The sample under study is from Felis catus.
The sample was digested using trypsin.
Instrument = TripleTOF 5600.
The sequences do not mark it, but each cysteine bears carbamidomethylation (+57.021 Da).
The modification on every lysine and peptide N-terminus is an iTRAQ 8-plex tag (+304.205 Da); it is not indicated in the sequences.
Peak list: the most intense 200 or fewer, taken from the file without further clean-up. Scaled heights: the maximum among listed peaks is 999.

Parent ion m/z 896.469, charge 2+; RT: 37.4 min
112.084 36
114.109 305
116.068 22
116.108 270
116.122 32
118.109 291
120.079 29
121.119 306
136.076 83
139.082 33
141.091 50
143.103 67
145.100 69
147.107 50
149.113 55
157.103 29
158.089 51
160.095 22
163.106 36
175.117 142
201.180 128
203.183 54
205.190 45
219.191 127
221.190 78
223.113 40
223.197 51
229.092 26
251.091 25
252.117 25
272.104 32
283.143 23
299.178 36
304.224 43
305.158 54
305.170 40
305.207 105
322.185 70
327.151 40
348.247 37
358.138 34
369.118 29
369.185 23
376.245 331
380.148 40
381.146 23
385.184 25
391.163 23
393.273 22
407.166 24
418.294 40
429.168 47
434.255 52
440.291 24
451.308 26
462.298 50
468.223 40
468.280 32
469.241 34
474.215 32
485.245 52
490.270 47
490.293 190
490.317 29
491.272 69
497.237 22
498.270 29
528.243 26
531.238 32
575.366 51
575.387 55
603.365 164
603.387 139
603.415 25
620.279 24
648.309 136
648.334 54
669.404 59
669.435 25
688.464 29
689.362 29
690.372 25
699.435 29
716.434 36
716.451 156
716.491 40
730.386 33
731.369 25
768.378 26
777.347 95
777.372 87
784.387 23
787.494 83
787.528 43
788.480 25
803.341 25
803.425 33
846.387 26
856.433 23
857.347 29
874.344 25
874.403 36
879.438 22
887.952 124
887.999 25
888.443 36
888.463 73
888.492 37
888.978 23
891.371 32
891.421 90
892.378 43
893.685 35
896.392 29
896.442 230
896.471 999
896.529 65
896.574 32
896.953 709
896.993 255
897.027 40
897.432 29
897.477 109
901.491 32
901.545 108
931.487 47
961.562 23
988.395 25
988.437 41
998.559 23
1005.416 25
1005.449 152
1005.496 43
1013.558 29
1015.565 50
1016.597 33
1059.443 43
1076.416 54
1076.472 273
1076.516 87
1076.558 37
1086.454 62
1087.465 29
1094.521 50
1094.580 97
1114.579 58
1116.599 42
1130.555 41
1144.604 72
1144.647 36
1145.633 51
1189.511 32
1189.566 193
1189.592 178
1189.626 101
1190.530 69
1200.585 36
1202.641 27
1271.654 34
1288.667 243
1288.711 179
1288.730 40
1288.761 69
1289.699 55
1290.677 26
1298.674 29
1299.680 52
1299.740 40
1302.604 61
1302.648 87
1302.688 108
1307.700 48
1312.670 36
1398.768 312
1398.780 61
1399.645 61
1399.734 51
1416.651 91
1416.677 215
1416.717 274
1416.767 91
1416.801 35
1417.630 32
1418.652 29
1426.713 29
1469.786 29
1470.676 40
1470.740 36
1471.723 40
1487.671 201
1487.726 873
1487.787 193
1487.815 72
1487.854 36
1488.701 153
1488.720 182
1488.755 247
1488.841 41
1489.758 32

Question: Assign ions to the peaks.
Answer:
ion	m/z
y1 +R	175.117
y2 +F	322.185
y3 +Y	485.245
y4 +Y	648.309
y5 +E	777.347
y7 +NN	1005.449
y8 +A	1076.472
y9 +L	1189.566
y10 +L	1302.648
y11 +N	1416.677
b1 +A	376.245
b2 +N	490.293
b3 +L	603.387
b4 +L	716.451
b5 +A	787.494
b6 +N	901.545
b7 +N	1015.565
b8 +E	1144.604
b9 +Y	1307.700
b10 +Y	1470.740
y1-NH3	158.089
y2-NH3	305.158
y3-NH3	468.223
y7-NH3	988.395
y8-NH3	1059.443
y11-NH3	1399.645
b4-NH3	699.435
b7-NH3	998.559
b9-NH3	1290.677
a1	348.247
a2	462.298
a3	575.387
a4	688.464
precursor-NH3^2+	887.952
int. ANNE	429.168
Imm-Y	136.076
tag reporter	114.109
tag reporter	116.108
tag reporter	116.122
tag reporter	118.109
tag reporter	121.119

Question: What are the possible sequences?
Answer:
1. ANLLANNEYYFR: high, 99%